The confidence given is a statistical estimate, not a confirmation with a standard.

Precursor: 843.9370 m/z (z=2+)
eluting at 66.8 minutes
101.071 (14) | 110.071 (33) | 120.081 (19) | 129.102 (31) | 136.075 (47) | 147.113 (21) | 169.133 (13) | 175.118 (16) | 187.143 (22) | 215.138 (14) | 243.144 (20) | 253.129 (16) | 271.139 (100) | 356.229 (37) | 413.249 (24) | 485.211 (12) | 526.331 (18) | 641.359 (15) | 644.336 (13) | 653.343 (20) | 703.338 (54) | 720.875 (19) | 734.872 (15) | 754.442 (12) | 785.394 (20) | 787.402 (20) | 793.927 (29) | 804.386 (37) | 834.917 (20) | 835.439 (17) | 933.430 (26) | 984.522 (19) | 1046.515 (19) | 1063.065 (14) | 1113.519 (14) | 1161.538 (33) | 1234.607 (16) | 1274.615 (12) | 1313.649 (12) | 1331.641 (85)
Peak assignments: 703.338 = y6; 804.386 = y7; 933.430 = y8; 1046.515 = y9; 1161.538 = y10; 1274.615 = y11; 1331.641 = y12; 356.229 = b2; 413.249 = b3; 526.331 = b4; 641.359 = b5; 754.442 = b6; 984.522 = b8; 653.343 = b11^2; 734.872 = b12^2; 785.394 = b13^2; 644.336 = b11-18^2; 485.211 = internal-PSHY; 110.071 = imm. H; 136.075 = imm. Y
Top hit: LK[GG]GLDIETPSHYTV
Estimated probability: 99%
Modified residues: a diglycine remnant of ubiquitin on K2 | Precursor error: -1.8 ppm | Share of listed intensity explained: 55%

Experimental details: The specimen is from Arabidopsis thaliana. Experimental condition: material: seedling; treatment: dexamethasone (DEX); dose: 10 uM; time: 6 h; medium: Murashige and Skoog medium; extract: ubiquitin remnant (K-ε-GG) peptide immunoprecipitation. Proteins were cut into peptides with trypsin. Data were collected with HCD fragmentation on Q Exactive Plus.